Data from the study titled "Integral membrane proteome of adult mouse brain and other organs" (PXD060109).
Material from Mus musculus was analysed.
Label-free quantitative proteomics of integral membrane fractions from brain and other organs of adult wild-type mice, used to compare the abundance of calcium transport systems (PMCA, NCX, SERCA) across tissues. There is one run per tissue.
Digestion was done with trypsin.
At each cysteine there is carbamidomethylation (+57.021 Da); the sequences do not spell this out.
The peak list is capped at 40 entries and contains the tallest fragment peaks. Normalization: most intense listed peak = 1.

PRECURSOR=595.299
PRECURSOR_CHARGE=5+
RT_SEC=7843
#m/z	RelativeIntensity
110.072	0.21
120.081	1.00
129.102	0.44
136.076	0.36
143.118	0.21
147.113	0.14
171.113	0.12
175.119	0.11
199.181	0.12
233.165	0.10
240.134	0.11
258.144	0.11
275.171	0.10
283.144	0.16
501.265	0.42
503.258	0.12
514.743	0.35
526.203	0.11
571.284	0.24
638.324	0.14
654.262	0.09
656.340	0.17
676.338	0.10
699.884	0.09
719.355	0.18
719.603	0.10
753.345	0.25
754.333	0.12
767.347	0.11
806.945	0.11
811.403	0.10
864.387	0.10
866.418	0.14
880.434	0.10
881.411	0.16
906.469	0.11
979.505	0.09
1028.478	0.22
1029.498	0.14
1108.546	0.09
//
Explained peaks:
* 120.081 = imm(F)
* 129.102 = y1-H2O
* 501.265 = y4
* 136.076 = imm(Y)
* 514.743 = y8++
* 571.284 = y9++
* 1028.478 = y8
* 143.118 = internal GL-CO
* 110.072 = imm(H)
* 656.340 = y11++
* 881.411 = y7
* 866.418 = b7
* 147.113 = y1
* 638.324 = y5
* 171.113 = internal GL
* 258.144 = y2-NH3
* 526.203 = b4
* 811.403 = y13++
* 864.387 = y7-NH3
* 275.171 = y2
* 676.338 = b11++
* 979.505 = b8
* 1108.546 = b9
Proposed peptide: VCEHLNLLEKDYFGLLFQDHPEQK 0.99
Mods: only the fixed ones
Molecular formula: C135H202N34O40S
Calculated monoisotopic mass: 2971.4538 Da
Intensity explained: 71%
Backbone bonds with an ion: 13 of 23
From protein: Band 4.1-like protein 2 (Epb41l2, O70318)
Organism: Mus musculus
Neutral mass: 2971.459 Da
Stretches of unproven order: V1-H4, L5-L7, K10-D11, Y12-F13, G14-L15, Q18-D19, P21-E22